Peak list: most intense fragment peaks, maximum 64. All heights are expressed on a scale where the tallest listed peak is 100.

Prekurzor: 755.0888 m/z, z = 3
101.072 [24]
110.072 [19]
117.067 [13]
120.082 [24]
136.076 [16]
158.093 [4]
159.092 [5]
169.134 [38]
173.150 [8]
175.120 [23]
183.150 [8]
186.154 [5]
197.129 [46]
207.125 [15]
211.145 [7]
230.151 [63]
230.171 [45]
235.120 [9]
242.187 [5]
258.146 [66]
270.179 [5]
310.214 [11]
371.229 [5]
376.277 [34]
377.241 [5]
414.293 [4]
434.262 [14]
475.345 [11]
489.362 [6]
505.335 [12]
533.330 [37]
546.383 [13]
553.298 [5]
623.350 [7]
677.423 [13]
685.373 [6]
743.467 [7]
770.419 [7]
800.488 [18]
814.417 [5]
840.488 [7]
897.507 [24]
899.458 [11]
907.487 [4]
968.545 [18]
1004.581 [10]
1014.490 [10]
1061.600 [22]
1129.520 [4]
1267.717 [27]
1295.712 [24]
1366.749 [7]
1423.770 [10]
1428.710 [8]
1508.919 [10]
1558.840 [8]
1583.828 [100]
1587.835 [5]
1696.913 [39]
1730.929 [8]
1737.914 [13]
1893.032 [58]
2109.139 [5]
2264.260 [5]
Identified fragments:
| m/z | ion |
|---|---|
| 230.171 | intact tag |
| 533.330 | b3 |
| 376.277 | y1 |
| 1267.717 | a11 |
| 897.507 | y6 |
| 120.082 | imm F |
| 1295.712 | b11 |
| 1061.600 | b9 |
| 110.072 | imm H |
| 800.488 | b6 |
| 968.545 | y7 |
| 136.076 | imm Y |
| 434.262 | b2 |
| 677.423 | y4 |
| 546.383 | y3 |
| 505.335 | a3 |
| 310.214 | internal VPL |
| 475.345 | y2 |
| 1423.770 | b13 |
| 1004.581 | b8 |
| 1730.929 | y15 |
| 743.467 | b5 |
| 1366.749 | b12 |
| 840.488 | y5 |
| 377.241 | b1 |
Proposed sequence: (tmt)-FGVPLGFGGPHAGYMAVK(tmt), 99%
Calculated monoisotopic mass: 2262.2389 Da
Precursor mass error: +2.5 ppm
Explained intensity: 39%
Bonds covered: 14 of 17
Protein match: Glycine dehydrogenase (decarboxylating) (gcvP, Q0K5P3)
Species: Cupriavidus necator
Order not fixed by the main ion series: P4-L5, F7-G8, P10-H11

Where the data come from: Taxonomy: Cupriavidus necator H16. Recorded for this sample: strain: H16; material: cells. The sample was digested using trypsin. For these measurements the instrument was Q Exactive. The peak lists were processed by MaxQuant, which moves fragments of known charge to their 1+ m/z.